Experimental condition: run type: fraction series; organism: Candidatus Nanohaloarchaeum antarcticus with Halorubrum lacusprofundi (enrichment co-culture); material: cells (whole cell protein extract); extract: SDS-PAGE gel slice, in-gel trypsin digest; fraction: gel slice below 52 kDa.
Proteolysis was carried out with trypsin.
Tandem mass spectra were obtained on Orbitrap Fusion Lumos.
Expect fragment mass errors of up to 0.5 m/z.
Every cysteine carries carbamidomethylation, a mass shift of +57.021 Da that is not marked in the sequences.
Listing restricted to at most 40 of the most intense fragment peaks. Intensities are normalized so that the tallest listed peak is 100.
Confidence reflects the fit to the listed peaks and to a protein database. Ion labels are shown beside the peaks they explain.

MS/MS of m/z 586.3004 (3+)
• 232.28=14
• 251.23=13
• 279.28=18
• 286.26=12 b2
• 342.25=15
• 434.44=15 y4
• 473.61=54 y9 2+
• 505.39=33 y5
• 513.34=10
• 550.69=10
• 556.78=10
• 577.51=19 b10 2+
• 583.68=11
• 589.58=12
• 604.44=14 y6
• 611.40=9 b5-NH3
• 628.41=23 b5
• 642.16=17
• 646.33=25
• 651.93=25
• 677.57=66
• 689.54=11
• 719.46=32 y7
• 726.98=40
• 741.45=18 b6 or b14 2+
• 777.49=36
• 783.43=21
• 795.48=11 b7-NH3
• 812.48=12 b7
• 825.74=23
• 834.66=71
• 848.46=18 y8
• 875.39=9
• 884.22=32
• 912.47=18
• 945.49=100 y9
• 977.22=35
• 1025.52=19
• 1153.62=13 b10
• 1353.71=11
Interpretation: VWIDNLAPEDVAASTR
Estimated probability: 0.99
Other contenders: none
PTMs: none
Chemical formula: C77H121N21O26
Calculated mass: 1755.8792 Da
Error: +0.1 ppm
Matched intensity: 40%
Observed mass: 1755.879 Da